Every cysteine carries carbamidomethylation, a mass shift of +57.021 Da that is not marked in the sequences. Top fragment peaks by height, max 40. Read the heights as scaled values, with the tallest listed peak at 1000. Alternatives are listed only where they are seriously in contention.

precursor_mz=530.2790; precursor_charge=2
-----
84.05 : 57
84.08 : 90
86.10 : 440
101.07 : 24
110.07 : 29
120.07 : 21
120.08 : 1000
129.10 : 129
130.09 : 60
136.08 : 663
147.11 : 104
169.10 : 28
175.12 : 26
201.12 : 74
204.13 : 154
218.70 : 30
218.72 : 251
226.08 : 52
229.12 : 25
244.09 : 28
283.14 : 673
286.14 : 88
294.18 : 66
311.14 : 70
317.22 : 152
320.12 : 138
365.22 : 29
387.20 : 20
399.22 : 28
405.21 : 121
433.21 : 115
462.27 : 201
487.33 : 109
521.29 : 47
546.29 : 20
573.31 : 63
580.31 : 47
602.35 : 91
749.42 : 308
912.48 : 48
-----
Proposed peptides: {"FYFDGLIGK": "99%"}
Modified residues: none; Precursor error: -0.2 ppm; Backbone bonds with an ion: 7 of 8; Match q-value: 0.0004; Protein's organism: Drosophila melanogaster; Order taken from the database: G5-L6
Peaks accounted for:
ion	m/z
immonium K-NH3	84.08
immonium L/I	86.10
immonium F	120.08
y1-H2O	129.10
y1-NH3	130.09
immonium Y	136.08
y1	147.11
y2	204.13
a2	283.14
int(DGL)	286.14
b2	311.14
y3	317.22
int(FDG)	320.12
int(DGLI)	399.22
int(FDGL)	433.21
y5	487.33
y6	602.35
y7	749.42
y8	912.48

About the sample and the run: The analysed material came from Drosophila melanogaster. Experimental condition: material: flight muscle. The digestion used trypsin. Precursors were fragmented using HCD; instrument: Q Exactive HF.